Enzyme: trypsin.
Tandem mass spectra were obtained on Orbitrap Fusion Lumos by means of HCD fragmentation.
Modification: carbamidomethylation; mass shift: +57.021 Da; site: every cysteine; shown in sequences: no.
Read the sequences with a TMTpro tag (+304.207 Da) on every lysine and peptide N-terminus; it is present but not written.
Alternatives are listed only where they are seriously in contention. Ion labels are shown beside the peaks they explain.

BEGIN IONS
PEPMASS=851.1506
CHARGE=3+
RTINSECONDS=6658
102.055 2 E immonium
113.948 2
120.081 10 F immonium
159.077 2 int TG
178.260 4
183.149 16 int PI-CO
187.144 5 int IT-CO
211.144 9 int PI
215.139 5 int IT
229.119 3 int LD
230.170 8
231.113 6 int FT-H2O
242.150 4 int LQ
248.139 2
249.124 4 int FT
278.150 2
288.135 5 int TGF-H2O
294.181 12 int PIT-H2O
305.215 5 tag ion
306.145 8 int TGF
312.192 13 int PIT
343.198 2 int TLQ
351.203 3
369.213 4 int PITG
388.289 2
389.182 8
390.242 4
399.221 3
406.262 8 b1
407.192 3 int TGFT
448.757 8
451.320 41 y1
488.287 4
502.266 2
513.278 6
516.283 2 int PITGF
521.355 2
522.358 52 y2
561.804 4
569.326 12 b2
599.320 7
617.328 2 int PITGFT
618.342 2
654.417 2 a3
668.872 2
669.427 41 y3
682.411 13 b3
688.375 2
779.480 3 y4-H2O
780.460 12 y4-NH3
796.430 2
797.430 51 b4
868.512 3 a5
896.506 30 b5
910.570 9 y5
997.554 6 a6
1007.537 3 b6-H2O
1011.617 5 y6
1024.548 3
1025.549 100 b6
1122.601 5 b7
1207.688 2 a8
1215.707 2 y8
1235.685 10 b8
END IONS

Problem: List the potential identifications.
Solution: TYLDVEPITGFTLQFAK, probability 0.99

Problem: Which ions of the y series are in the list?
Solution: y1, y2, y3, y5, y6 and y8.

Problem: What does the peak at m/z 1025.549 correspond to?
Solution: What appears at m/z 1025.549 is b6, namely the first 6 residues (TYLDVE), charge 1+.

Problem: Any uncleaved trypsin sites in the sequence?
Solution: The peptide contains none.

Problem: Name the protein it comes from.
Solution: Platelet glycoprotein 4 (Cd36, Q08857), residues 369 to 385.